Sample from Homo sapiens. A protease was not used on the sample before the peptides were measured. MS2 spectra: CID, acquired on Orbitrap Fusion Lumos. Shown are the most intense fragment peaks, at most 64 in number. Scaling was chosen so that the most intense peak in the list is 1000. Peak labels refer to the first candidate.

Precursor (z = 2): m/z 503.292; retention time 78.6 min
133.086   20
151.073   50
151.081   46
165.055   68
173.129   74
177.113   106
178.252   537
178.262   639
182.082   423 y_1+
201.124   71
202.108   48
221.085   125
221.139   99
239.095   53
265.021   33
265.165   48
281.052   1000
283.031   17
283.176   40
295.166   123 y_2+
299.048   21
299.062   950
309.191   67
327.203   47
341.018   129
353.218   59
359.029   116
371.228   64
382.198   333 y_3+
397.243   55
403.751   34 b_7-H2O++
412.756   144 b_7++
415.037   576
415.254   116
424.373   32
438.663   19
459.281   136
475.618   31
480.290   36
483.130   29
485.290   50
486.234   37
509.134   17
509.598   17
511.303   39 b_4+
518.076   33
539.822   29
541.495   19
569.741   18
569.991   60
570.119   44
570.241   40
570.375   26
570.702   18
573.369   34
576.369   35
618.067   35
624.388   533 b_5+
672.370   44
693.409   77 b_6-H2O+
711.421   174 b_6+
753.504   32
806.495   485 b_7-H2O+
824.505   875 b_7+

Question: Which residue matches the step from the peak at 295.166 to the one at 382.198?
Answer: That is a gap of 87.032, so it matches serine (S) (residue mass 87.032).

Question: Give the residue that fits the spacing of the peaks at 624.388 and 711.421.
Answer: Gap of 87.033 observed, consistent with residue mass 87.032 for serine (S).

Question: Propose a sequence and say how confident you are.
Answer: {"IHFLISLY": "90%"}